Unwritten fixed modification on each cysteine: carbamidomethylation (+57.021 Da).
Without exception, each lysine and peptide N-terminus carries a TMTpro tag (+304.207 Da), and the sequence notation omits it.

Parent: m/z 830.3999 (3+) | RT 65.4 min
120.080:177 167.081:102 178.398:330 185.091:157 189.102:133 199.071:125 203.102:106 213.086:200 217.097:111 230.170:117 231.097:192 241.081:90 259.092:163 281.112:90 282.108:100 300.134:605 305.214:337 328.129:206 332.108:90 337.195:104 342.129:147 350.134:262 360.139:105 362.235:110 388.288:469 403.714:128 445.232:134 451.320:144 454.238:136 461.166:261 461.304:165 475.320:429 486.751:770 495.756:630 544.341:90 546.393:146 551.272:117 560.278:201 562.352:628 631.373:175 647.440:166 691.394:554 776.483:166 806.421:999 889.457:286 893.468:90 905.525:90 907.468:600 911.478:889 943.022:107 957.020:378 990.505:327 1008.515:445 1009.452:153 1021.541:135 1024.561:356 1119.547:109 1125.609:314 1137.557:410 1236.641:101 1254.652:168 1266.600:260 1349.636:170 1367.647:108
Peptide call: GLSEDTTEETLKES[+79.9663]FD
P(correct): 99%
Modified residues: phosphorylation on S14
Formula: C91[13C]14H168N19[15N]4O43P
Backbone bonds with an ion: 14 of 15
Protein match: Nucleolin (NCL, P19338)
Species: Homo sapiens
Cleavage: one end was not made by the enzyme
Peak assignments:
- b5+, 806.421
- y5-H3PO4+, 911.478
- b3+, 562.352
- b6+, 907.468
- b4+, 691.394
- b7+, 1008.515
- b2+, 475.320
- b8+, 1137.557
- b12++, 957.020
- y6-H3PO4+, 1024.561
- intact tag, 305.214
- b7-H2O+, 990.505
- y7-H3PO4+, 1125.609
- b6-H2O+, 889.457
- y3-H3PO4+, 350.134
- b9+, 1266.600
- int TE-H2O, 213.086
- int TE, 231.097
- Imm-F, 120.080
- b10-H2O+, 1349.636
- y8-H3PO4+, 1254.652
- int TLK, 647.440
- int ETLK, 776.483
- int EE, 259.092
- int TT-H2O, 185.091
- y5+, 1009.452
- int TEE-H2O, 342.129
- int LK, 546.393
- b13++, 1021.541
- b1+, 362.235
- b8-H2O+, 1119.547
- b10+, 1367.647
- int TT, 203.102
- int TEE, 360.139
- int SED, 332.108
- y2+, 281.112
- b3-H2O+, 544.341
- int EE-H2O, 241.081

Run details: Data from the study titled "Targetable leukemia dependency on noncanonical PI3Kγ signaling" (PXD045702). The sample originates from Homo sapiens. The sample: extract: phosphopeptide enrichment (Fe-NTA). Cleaved with trypsin. Fragment spectra were generated by HCD and measured on Orbitrap Fusion Lumos.